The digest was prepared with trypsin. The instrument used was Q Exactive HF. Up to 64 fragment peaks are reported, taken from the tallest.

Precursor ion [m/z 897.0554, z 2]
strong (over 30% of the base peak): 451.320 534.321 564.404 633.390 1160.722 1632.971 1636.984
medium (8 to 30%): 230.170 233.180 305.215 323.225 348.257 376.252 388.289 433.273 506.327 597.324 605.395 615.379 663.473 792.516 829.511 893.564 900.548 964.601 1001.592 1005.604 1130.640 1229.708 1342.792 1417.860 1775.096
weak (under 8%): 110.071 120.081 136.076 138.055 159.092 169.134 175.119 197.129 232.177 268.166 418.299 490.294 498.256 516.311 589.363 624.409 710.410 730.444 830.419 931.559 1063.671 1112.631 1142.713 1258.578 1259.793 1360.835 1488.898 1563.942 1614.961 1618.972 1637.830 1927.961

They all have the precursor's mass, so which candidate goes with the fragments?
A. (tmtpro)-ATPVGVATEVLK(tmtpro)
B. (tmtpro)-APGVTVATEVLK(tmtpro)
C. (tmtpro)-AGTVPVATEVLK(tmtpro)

C fits best. Matched fragment ions of the b and y series: 16 for A, 16 for B and 22 for C.

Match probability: 99%
Interpreted peaks:
* 451.32 = y1
* 564.40 = y2
* 663.47 = y3
* 792.52 = y4
* 893.56 = y5
* 964.60 = y6
* 1063.67 = y7
* 1160.72 = y8
* 1259.79 = y9
* 1360.84 = y10
* 1417.86 = y11
* 376.25 = b1
* 433.27 = b2
* 534.32 = b3
* 633.39 = b4
* 730.44 = b5
* 829.51 = b6
* 900.55 = b7
* 1001.59 = b8
* 1130.64 = b9
* 1229.71 = b10
* 1342.79 = b11
* 1142.71 = y8-H2O
* 516.31 = b3-H2O
* 615.38 = b4-H2O
* 1112.63 = b9-H2O
* 348.26 = a1
* 506.33 = a3
* 605.40 = a4
* 169.13 = internal-VP-CO
* 197.13 = internal-VP
* 268.17 = internal-PVA
* 498.26 = internal-PVATE
* 597.32 = internal-PVATEV
* 305.22 = cleaved tag